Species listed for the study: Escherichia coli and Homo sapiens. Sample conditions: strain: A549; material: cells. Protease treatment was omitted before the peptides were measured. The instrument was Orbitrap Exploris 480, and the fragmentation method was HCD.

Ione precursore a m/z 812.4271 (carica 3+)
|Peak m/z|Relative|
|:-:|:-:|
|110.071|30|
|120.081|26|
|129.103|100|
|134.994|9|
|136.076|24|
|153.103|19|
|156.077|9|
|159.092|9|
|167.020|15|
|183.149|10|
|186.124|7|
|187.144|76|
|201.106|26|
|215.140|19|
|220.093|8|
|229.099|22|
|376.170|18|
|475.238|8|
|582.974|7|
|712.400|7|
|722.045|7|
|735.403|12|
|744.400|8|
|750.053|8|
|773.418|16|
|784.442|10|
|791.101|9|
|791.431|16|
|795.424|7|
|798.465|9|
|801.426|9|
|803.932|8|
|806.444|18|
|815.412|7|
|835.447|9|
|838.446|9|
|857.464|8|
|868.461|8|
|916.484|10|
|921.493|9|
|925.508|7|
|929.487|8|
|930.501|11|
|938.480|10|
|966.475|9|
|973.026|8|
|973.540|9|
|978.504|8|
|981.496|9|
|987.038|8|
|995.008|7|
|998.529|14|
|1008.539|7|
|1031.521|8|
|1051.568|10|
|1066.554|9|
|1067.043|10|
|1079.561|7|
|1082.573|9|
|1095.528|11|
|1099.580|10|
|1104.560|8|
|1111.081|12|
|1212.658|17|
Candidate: TIGPASRSVETLKEMIKSGM[+15.9949]NVA, medium, 75%; else TIGPASRSVETLKEM[+15.9949]IKSGMNVA, very low, 25%
Protein: Pyruvate kinase PKM (PKM, P14618); Taxon: Homo sapiens; Precursor neutral mass: 2434.259 Da
Annotation (first sequence):
- 835.447: y8
- 966.475: y9
- 1095.528: y10
- 1082.573: y20^2+
- 722.045: y20^3+
- 1111.081: y21^2+
- 215.140: b2
- 998.529: b10
- 1099.580: b11
- 1212.658: b12
- 735.403: b14^2+
- 857.464: b16^2+
- 1067.043: b20^2+
- 1031.521: y10-CH4SO
- 981.496: b10-NH3
- 187.144: a2
- 791.101: prec-CH4SO^3+
- 791.431: prec-CH4SO^3+ iso1